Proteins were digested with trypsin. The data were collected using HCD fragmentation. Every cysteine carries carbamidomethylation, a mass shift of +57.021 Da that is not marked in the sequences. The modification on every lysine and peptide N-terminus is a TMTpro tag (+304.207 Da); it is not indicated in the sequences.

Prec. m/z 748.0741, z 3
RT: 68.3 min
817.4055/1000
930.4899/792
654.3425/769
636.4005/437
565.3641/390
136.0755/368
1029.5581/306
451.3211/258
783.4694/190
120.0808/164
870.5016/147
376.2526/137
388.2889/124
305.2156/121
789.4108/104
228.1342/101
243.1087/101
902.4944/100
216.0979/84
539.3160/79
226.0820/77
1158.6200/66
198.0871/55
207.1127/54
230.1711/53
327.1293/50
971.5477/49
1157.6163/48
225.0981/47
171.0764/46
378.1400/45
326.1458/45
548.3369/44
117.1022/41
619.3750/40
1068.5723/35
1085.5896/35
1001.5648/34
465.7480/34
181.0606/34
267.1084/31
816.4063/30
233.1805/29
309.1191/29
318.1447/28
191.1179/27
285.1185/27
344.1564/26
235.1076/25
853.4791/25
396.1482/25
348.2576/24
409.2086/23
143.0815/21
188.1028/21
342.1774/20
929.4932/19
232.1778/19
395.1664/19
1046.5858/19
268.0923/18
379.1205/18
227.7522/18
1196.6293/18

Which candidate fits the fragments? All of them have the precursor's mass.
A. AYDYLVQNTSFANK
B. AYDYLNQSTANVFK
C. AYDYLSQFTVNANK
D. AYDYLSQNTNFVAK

Best fit: A
In terms of matched b and y ions, the counts are 14 for A, 6 for B, 8 for C and 6 for D.

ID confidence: secure
Peak labels: 120.0808 immonium F | 136.0755 immonium Y | 188.1028 int(NT-CO) | 198.0871 int(NT-H2O) | 207.1127 int(SF-CO) | 216.0979 int(NT) | 228.1342 int(VQ) | 235.1076 int(SF) | 243.1087 int(QN) | 305.2156 tag ion | 326.1458 int(QNT-H2O) | 342.1774 int(VQN) | 344.1564 int(QNT) | 348.2576 a1 | 376.2526 b1 | 451.3211 y1 | 539.3160 b2 | 548.3369 y2-NH3 | 565.3641 y2 | 619.3750 y3-NH3 | 636.4005 y3 | 654.3425 b3 | 783.4694 y4 | 789.4108 a4 | 817.4055 b4 | 853.4791 y5-NH3 | 870.5016 y5 | 902.4944 a5 | 930.4899 b5 | 971.5477 y6 | 1001.5648 a6 | 1029.5581 b6 | 1068.5723 y7-NH3 | 1085.5896 y7 | 1157.6163 b7 | 1158.6200 b7 13C | 1196.6293 y8-NH3